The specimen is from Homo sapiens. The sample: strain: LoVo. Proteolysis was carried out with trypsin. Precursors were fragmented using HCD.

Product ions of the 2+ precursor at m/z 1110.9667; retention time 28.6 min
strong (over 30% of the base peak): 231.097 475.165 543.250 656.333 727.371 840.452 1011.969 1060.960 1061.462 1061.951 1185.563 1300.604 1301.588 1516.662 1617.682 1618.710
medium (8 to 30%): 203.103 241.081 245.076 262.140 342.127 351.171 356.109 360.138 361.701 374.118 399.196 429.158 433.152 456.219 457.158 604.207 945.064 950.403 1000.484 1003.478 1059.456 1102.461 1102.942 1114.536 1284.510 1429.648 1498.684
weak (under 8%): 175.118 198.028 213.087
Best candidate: TEEDETSEDANC(cam)LALSGHDK 99%
Formula: C87H137N25O41S; Calculated mass: 2219.9125 Da; Precursor error: +2.9 ppm; Bonds covered: 16 of 19; Species: Homo sapiens; Observed mass: 2219.919 Da
Ions assigned:
203.103 → a(2)+
213.087 → b(2)-H2O+
231.097 → b(2)+
245.076 → internal-ED
262.140 → y(2)+
342.127 → b(3)-H2O+
356.109 → internal-EED-H2O
360.138 → b(3)+
374.118 → internal-EED
399.196 → y(3)+
433.152 → internal-DETS
456.219 → y(4)+
457.158 → b(4)-H2O+
475.165 → b(4)+
543.250 → y(5)+
604.207 → b(5)+
656.333 → y(6)+
727.371 → y(7)+
840.452 → y(8)+
1000.484 → y(9)+
1114.536 → y(10)+
1185.563 → y(11)+
1300.604 → y(12)+
1516.662 → y(14)+